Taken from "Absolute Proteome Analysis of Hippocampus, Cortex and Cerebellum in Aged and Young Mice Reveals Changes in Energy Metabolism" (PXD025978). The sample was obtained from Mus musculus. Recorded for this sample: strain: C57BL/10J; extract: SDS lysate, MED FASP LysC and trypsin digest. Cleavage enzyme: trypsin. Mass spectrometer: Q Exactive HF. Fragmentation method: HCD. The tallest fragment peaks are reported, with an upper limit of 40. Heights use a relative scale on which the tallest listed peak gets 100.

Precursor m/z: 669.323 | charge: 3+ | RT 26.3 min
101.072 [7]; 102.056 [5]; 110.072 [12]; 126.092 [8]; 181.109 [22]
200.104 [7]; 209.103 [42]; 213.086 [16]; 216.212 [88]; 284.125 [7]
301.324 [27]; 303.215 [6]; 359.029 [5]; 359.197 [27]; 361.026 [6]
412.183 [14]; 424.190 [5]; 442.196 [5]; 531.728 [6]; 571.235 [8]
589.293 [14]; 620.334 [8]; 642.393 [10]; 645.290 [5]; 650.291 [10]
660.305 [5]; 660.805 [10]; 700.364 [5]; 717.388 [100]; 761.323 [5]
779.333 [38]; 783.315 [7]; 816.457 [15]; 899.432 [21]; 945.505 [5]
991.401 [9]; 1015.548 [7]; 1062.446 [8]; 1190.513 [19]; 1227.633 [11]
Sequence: HAPGTGEEPDAQVPTSERK, 0.99
Matched intensity: 70% | Backbone bonds with an ion: 9 of 18 | Species: Mus musculus | Residues the ladder does not order: H1-A2, P3-E7, P9-D10, T15-E17, R18-K19
Ion assignments: Imm-Q 101.072, Imm-E 102.056, Imm-H 110.072, a_2 181.109, int. AQ 200.104, b_2 209.103, int. PD 213.086, int. PDA 284.125, y_2 303.215, y_6++ 359.197, int. PDAQ 412.183, int. PGTGE 442.196, b_11++ 531.728, int. PGTGEE 571.235, y_5 620.334, b_13++ 645.290, b_7 650.291, y_6-NH3 700.364, y_6 717.388, b_8-H2O 761.323, b_8 779.333, y_7 816.457, y_17++ 899.432, b_10 991.401, y_9 1015.548, b_11 1062.446, b_12 1190.513, y_11 1227.633